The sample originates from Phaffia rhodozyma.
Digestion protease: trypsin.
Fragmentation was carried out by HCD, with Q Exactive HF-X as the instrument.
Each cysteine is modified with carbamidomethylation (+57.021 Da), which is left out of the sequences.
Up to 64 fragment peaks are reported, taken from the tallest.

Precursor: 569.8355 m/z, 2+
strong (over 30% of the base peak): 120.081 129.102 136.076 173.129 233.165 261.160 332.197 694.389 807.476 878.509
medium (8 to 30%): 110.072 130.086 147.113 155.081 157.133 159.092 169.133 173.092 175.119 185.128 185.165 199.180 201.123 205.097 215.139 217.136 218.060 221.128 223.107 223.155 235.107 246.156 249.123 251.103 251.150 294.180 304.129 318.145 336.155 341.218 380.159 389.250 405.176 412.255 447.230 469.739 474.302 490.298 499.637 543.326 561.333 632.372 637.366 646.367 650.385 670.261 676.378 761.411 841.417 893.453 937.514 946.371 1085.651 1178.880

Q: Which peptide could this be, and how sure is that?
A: LFAIGFTK(+114.04)K
Conf.: 0.99

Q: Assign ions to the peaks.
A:
| m/z | ion |
|---|---|
| 147.113 | y1 +K |
| 389.250 | y2 +K(+114.04) |
| 490.298 | y3 +T |
| 637.366 | y4 +F |
| 694.389 | y5 +G |
| 807.476 | y6 +I |
| 878.509 | y7 +A |
| 261.160 | b2 +LF |
| 332.197 | b3 +A |
| 129.102 | y1-H2O |
| 130.086 | y1-NH3 |
| 676.378 | y5-H2O |
| 233.165 | a2 |
| 157.133 | internal-AI-CO |
| 185.128 | internal-AI |
| 205.097 | internal-GF |
| 221.128 | internal-FT-CO |
| 249.123 | internal-FT |
| 120.081 | immonium F |

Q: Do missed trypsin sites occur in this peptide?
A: None present.